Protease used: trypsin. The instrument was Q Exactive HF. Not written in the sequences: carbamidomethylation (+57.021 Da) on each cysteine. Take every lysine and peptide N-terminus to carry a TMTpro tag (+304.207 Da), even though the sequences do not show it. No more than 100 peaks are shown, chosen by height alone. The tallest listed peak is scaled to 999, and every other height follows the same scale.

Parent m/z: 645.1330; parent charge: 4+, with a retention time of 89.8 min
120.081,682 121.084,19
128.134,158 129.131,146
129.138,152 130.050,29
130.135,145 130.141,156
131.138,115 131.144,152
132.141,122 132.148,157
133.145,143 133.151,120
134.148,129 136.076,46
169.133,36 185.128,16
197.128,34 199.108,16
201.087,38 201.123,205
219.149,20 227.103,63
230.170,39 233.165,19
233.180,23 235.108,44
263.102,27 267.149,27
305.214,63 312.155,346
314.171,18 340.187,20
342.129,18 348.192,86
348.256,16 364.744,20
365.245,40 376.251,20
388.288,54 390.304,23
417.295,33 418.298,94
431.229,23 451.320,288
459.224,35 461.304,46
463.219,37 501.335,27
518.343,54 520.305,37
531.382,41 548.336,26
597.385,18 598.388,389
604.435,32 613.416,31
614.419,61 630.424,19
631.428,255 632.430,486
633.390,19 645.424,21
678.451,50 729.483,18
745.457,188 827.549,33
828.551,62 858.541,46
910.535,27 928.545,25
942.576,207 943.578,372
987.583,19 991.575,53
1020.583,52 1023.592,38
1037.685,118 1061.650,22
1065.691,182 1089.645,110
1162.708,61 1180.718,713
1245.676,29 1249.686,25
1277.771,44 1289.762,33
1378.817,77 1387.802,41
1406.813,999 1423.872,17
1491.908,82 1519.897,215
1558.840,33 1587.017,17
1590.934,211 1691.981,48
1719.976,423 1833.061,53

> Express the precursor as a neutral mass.
With 1.00728 as the proton mass, (m/z − 1.00728) × 4 = 2576.503 Da.

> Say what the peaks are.
y1: 451.320
y2: 598.388
y3: 745.457
y4: 858.541
y5: 987.583
b1: 376.251
b3: 520.305
b4: 633.390
b5: 1065.691
b6: 1180.718
b7: 1277.771
b8: 1406.813
b9: 1519.897
b10: 1590.934
b11: 1719.976
b12: 1833.061
b6-H2O: 1162.708
a1: 348.256
a8: 1378.817
a9: 1491.908
a11: 1691.981
int. IA: 185.128
int. PE-CO: 199.108
int. AE: 201.087
int. SL: 201.123
int. PE: 227.103
int. EIA: 314.171
int. PEI: 340.187
int. DPE: 342.129
int. KD: 548.336
immonium F: 120.081
tag ion: 305.214
reporter ion: 128.134
reporter ion: 129.131
reporter ion: 129.138
reporter ion: 130.135
reporter ion: 130.141
reporter ion: 131.138
reporter ion: 131.144
reporter ion: 132.141
reporter ion: 132.148
reporter ion: 133.145
reporter ion: 133.151
reporter ion: 134.148
immonium F iso1: 121.084

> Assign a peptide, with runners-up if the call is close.
#1 AGSLKDPEIAELFFK, 99%

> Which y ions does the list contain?
y1, y2, y3, y4 and y5.

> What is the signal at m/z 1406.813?
Assignment for m/z 1406.813: b8, i.e. the first 8 residues (AGSLKDPE), charge 1+.

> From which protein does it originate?
Serine/threonine-protein kinase TAO1 (Taok1, O88664), residues 7 to 21.